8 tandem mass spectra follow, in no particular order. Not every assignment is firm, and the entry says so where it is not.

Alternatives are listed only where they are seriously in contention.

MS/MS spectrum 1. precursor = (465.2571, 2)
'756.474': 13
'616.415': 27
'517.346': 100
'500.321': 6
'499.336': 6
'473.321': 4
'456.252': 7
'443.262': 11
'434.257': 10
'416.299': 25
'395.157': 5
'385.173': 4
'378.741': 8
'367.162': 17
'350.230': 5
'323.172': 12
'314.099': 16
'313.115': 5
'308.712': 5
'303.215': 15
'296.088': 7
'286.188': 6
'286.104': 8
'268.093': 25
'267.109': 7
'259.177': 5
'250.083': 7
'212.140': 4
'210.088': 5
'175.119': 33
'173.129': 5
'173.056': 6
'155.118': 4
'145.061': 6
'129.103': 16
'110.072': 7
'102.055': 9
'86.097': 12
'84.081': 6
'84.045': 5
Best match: (ac)-QN(deam)IDLKR
Chance of being right: 85%
Other possibilities: (ac)-Q(deam)NIDLKR, 10%
Localization is not certain.
Calculated monoisotopic mass: 928.4978 Da
Cleavages seen: 4 of 6
Order not fixed by the main ion series: Q1-N2, I3-D4
Fragment ions (top candidate): immonium Q-17 84.045, immonium K-17 84.081, immonium L/I 86.097, y1 175.119, b2-18 268.093, b2 286.104, y2-17 286.188, y2 303.215, y3 416.299, prec-18^2 456.252

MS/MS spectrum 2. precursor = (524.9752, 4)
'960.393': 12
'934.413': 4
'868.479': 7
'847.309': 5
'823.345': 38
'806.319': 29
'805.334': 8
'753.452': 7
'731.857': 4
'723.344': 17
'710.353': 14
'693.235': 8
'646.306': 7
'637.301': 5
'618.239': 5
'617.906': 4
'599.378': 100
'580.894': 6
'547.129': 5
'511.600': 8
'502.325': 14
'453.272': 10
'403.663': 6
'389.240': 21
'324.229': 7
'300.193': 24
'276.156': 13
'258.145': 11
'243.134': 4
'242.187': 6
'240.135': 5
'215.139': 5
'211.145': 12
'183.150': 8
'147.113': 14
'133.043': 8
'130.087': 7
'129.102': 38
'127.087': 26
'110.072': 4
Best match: unassigned

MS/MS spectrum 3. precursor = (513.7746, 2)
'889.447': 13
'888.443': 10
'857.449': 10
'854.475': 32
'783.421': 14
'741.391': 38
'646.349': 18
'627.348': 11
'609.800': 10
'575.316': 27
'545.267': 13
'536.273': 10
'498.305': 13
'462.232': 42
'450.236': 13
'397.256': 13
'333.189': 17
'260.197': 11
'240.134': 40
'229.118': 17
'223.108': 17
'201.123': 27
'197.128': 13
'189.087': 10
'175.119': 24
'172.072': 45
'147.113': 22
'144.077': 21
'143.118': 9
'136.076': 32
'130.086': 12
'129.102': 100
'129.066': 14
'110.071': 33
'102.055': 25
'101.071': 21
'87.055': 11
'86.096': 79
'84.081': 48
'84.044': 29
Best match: (ac)-QINETHLK isolated at M+2
Chance of being right: 90%
Calculated monoisotopic mass: 1023.5349 Da
Cleavages seen: 7 of 7
Order not fixed by the main ion series: none
Fragment ions: immonium E-18 84.044, immonium K-17 84.081, immonium L/I 86.096, immonium N 87.055, immonium Q 101.071, immonium E 102.055, immonium H 110.071, y1-18 129.102, y1-17 130.086, y1 147.113, y2 260.197, y3 397.256, y4 498.305, y5 627.348, y6 741.391, y7 854.475

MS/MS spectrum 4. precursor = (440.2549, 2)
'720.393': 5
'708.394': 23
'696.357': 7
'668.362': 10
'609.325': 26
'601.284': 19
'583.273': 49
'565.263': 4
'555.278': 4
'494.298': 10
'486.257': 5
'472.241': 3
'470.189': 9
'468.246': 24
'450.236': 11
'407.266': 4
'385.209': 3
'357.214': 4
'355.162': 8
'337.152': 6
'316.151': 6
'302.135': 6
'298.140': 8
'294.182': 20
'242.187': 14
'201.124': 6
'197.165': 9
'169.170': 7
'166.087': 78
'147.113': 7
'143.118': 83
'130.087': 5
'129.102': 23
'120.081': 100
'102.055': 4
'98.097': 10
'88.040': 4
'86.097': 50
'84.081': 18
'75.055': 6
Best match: none found

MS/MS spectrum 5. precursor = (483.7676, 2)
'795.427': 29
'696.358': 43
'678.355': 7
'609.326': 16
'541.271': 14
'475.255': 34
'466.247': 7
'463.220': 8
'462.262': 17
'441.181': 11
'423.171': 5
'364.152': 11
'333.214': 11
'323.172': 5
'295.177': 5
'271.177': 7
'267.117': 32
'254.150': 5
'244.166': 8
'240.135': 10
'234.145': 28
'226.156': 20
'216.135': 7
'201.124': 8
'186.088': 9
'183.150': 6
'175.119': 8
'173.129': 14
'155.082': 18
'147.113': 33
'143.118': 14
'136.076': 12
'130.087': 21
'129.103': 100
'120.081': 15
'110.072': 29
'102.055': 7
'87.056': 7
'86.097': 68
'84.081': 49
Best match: no peptide assigned

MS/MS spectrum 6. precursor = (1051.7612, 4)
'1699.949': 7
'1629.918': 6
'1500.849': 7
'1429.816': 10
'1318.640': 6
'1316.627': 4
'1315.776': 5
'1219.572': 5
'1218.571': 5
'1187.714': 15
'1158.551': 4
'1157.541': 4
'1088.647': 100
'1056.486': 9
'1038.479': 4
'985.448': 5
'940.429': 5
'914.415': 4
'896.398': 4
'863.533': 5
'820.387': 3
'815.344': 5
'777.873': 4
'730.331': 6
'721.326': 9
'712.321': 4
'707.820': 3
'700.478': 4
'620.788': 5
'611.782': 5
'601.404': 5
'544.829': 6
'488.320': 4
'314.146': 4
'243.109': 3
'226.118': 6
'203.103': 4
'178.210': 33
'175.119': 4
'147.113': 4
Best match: not identified

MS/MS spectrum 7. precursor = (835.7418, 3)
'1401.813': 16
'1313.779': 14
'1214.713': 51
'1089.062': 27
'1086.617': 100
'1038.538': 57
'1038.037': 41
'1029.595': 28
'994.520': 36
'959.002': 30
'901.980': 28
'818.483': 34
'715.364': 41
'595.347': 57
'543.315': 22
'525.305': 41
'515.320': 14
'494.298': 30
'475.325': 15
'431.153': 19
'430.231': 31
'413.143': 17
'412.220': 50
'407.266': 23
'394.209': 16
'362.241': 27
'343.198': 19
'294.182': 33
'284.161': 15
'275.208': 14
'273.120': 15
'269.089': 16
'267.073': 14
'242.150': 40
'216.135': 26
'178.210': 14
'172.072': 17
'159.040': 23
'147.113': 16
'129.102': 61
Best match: (ac)-DGNTSANSADESVKGPNLTEISKK isolated at M+1
Chance of being right: 50%
Other possibilities: (ac)-DGN(deam)TSANSADESVKGPNLTEISKK, 40%
Fragment ions (top candidate): y1-18 129.102, y1 147.113, internal GN 172.072, internal SK 216.135, internal GNT 273.120, y2 275.208, y3 362.241, y4 475.325, y17^2 901.980, y18^2 959.002, y19^2 994.520, y9 1029.595, y20^2 1038.037, y20^2 iso1 1038.538, y10 1086.617, y11 1214.713, y12 1313.779

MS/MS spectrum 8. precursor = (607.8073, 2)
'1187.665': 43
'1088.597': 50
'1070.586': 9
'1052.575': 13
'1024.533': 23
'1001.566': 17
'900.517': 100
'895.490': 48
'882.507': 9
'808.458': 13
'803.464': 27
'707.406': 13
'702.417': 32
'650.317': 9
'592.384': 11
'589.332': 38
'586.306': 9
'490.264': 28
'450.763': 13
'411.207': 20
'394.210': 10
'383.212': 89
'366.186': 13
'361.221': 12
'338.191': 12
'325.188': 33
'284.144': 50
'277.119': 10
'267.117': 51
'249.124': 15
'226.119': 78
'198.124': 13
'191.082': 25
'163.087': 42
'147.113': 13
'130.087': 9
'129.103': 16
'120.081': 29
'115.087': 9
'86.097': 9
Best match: (ac)-FESTDFKAVK isolated at M+1
Chance of being right: 90%
Calculated monoisotopic mass: 1212.6027 Da
Cleavages seen: 6 of 9
Order not fixed by the main ion series: F6-V9
Fragment ions: immonium F 120.081, y1-18 129.103, y1-17 130.087, y1 147.113, y5 592.384, y6 707.406, y7 808.458, y8 895.490, y9 1024.533

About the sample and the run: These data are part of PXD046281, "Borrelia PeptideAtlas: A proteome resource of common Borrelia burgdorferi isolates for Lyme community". The sample under study is from Borreliella burgdorferi.